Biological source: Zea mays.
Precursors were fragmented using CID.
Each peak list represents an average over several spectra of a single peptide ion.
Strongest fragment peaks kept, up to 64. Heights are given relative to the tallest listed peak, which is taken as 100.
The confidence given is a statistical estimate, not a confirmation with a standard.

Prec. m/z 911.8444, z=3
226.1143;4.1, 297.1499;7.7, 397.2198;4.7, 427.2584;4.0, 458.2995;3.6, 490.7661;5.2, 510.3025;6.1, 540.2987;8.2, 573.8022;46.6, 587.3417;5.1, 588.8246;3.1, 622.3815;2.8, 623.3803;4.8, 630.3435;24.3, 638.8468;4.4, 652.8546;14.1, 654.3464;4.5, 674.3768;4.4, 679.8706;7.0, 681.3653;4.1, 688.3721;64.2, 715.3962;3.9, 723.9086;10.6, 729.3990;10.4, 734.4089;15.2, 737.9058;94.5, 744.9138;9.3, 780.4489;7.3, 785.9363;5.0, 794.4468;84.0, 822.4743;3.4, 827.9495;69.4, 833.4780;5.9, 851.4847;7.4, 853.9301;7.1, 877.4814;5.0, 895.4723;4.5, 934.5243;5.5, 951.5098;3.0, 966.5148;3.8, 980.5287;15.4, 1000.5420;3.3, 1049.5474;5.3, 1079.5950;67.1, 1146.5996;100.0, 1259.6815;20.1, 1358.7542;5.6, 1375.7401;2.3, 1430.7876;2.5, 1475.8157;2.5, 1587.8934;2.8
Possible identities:
#1 LANKPVDIEVPQAVLPDTVFEAVLR, 0.99
Modified residues: none
Elemental formula: C125H205N31O37
Calculated mass: 2732.5113 Da
Bonds covered: 16 of 24
Species: Zea mays
Order not shown by the fragments: L1-K4, P5-V6, D7-I8, A22-R25
Peak identities: 458.2995 -> y4; 587.3417 -> y5; 734.4089 -> y6; 833.4780 -> y7; 934.5243 -> y8; 1049.5474 -> y9; 1146.5996 -> y10; 573.8022 -> y10^2; 1259.6815 -> y11; 630.3435 -> y11^2; 1358.7542 -> y12; 679.8706 -> y12^2; 715.3962 -> y13^2; 827.9495 -> y15^2; 877.4814 -> y16^2; 427.2584 -> b4; 623.3803 -> b6; 851.4847 -> b8; 980.5287 -> b9; 490.7661 -> b9^2; 1079.5950 -> b10; 540.2987 -> b10^2; 588.8246 -> b11^2; 652.8546 -> b12^2; 1375.7401 -> b13; 688.3721 -> b13^2; 737.9058 -> b14^2; 1587.8934 -> b15; 794.4468 -> b15^2; 1000.5420 -> b19^2; 729.3990 -> b14-NH3^2; 785.9363 -> b15-NH3^2; 226.1143 -> int. PQ; 297.1499 -> int. PQA